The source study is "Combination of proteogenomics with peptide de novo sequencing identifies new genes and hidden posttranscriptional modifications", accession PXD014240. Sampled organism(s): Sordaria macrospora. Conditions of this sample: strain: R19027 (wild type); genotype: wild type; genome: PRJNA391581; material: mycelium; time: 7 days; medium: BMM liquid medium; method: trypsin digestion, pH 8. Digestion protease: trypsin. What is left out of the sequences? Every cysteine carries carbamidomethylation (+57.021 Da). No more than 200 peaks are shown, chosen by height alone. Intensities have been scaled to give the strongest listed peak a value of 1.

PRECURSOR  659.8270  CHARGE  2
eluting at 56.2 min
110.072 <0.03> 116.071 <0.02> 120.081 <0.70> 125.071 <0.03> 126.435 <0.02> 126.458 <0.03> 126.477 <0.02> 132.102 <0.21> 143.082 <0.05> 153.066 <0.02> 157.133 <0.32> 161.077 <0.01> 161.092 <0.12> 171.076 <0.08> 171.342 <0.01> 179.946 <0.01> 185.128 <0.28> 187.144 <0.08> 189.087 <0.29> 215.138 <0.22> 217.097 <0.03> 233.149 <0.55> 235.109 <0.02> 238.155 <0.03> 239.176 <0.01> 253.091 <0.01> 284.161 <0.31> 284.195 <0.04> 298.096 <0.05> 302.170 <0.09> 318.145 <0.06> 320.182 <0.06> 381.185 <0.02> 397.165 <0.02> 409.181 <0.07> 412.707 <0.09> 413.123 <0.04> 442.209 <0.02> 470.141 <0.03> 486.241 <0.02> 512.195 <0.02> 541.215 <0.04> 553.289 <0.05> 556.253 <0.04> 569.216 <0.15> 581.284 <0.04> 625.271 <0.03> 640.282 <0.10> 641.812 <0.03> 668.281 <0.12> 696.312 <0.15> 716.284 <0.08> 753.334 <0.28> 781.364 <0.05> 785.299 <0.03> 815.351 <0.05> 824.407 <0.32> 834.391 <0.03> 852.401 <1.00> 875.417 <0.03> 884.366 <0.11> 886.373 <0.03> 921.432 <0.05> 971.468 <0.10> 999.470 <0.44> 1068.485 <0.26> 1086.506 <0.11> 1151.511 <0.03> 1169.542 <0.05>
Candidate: ALVCHDGVFSTL
How sure: 0.99
Modifications: only the fixed ones
Formula: C58H91N15O18S
Error: +0.5 ppm
Share of listed intensity explained: 76%
Protein: Dipeptidyl-peptidase V (SMACR_04565, A0A8S9A5Q7)
Protein's organism: Sordaria macrospora
Neutral mass: 1317.639 Da
Specificity: one end was not made by the enzyme
What each peak is: 110.072: imm H, 120.081: imm F, 132.102: y1, 157.133: a2, 161.092: internal ST-CO, 171.076: internal ST-H2O, 185.128: b2, 189.087: internal ST, 215.138: y2-H2O, 217.097: internal FS-H2O, 233.149: y2, 235.109: internal FS, 253.091: internal HD, 284.195: b3, 298.096: internal CH, 302.170: y3-H2O, 320.182: y3, 397.165: internal VCH, 409.181: internal HDGV, 413.123: internal CHD, 470.141: internal CHDG, 512.195: internal VCHD, 553.289: a5, 581.284: b5, 696.312: b6, 753.334: b7, 824.407: a8, 834.391: b8-H2O, 852.401: b8, 875.417: y8, 999.470: b9, 1068.485: b10-H2O, 1086.506: b10, 1169.542: b11-H2O